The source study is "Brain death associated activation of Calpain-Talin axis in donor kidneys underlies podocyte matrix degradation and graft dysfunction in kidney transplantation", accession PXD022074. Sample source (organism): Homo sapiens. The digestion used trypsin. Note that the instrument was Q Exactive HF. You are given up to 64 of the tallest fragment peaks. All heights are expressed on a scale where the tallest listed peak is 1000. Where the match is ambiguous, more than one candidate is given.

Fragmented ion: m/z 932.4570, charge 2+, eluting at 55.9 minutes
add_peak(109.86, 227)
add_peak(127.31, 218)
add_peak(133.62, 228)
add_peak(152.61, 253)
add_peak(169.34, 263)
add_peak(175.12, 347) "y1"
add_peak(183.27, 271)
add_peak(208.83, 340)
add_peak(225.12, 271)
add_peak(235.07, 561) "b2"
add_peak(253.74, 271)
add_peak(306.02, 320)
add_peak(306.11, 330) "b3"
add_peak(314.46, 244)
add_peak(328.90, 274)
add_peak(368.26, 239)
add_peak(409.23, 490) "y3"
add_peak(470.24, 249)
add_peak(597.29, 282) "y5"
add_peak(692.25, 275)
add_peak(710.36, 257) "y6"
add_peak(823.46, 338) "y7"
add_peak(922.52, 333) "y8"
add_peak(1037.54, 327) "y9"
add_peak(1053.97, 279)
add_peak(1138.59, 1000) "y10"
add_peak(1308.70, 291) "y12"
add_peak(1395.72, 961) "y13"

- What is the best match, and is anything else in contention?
  M[+15.9949]SAYSGITDVIIGMPHR, very high, 99%

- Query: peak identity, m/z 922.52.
  The peak at m/z 922.52 is assigned to y8, which represents the last 8 residues (VIIGMPHR), charge 1+.